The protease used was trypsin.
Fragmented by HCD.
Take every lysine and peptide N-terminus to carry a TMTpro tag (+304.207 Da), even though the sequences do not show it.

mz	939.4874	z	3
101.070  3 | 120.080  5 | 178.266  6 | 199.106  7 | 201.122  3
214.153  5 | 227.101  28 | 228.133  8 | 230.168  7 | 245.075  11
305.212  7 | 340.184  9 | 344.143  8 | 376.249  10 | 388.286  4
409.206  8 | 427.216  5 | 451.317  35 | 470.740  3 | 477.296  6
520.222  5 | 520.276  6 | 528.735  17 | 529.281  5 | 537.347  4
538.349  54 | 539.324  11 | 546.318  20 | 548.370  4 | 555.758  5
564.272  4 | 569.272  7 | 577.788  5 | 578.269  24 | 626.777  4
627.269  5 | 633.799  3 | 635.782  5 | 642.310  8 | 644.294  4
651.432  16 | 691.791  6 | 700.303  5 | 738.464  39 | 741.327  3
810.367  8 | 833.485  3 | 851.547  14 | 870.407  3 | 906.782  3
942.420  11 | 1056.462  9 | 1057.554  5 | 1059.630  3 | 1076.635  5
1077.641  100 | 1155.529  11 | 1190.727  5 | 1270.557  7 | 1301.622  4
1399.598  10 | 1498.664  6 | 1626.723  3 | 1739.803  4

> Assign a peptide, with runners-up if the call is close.
ATS[+79.9663]PSNNVDEVQIPEISLSK
Probability: 98%
Other possibilities: n/a

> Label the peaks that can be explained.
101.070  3 Q immonium | 120.080  5 none | 178.266  6 none | 199.106  7 internal PE-CO | 201.122  3 internal IS
214.153  5 none | 227.101  28 internal PE | 228.133  8 internal VQ | 230.168  7 none | 245.075  11 internal DE
305.212  7 whole tag | 340.184  9 internal IPE | 344.143  8 internal VDE | 376.249  10 b1 | 388.286  4 none
409.206  8 none | 427.216  5 internal PEIS | 451.317  35 y1 | 470.740  3 none | 477.296  6 b2
520.222  5 none | 520.276  6 none | 528.735  17 none | 529.281  5 none | 537.347  4 none
538.349  54 y2 | 539.324  11 y7^2 | 546.318  20 b3-H3PO4 | 548.370  4 none | 555.758  5 none
564.272  4 none | 569.272  7 none | 577.788  5 none | 578.269  24 none | 626.777  4 none
627.269  5 internal PSNNVD | 633.799  3 none | 635.782  5 none | 642.310  8 none | 644.294  4 b3
651.432  16 y3 | 691.791  6 none | 700.303  5 none | 738.464  39 y4 | 741.327  3 none
810.367  8 b5-H2O | 833.485  3 none | 851.547  14 y5 | 870.407  3 none | 906.782  3 none
942.420  11 b6 | 1056.462  9 b7 | 1057.554  5 b8-H3PO4 | 1059.630  3 y7-H2O | 1076.635  5 none
1077.641  100 y7 | 1155.529  11 b8 | 1190.727  5 y8 | 1270.557  7 b9 | 1301.622  4 b10-H3PO4
1399.598  10 b10 | 1498.664  6 b11 | 1626.723  3 b12 | 1739.803  4 b13

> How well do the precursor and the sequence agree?
The calculated m/z is 939.4907, so the error is -3.5 ppm.